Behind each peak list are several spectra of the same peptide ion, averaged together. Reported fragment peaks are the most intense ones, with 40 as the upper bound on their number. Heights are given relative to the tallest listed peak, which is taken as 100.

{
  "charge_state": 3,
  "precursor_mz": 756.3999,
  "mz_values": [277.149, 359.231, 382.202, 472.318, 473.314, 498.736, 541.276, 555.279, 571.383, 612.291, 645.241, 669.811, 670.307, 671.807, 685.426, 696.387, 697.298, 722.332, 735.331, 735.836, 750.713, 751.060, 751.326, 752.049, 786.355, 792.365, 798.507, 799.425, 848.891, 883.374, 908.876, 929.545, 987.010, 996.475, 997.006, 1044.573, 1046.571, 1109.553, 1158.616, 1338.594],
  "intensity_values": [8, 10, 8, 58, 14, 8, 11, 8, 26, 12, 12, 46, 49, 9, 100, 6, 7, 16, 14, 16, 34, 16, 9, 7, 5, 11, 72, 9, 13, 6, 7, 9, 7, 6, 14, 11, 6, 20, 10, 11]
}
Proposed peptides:
1) YLQEHPDLINDMLNVLALR, probability 99%
Monoisotopic mass: 2266.1780 Da
Intensity explained: 78%
Residues whose order the peaks leave open: Y1-L2, Q3-D7, A17-R19
Labelled peaks: 359.231 is y3; 472.318 is y4; 571.383 is y5; 685.426 is y6; 798.507 is y7; 929.545 is y8; 1044.573 is y9; 1158.616 is y10; 277.149 is b2; 883.374 is b7; 996.475 is b8; 498.736 is b8++; 1109.553 is b9; 555.279 is b9++; 612.291 is b10++; 669.811 is b11++; 735.331 is b12++; 848.891 is b14++; 987.010 is y17-H2O++; 751.326 is b6-NH3; 750.713 is parent-NH3+++; 473.314 is y4 isotope; 670.307 is b11++ isotope; 735.836 is b12++ isotope

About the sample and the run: The sample was sourced from Zea mays. Fragment ions were generated by CID.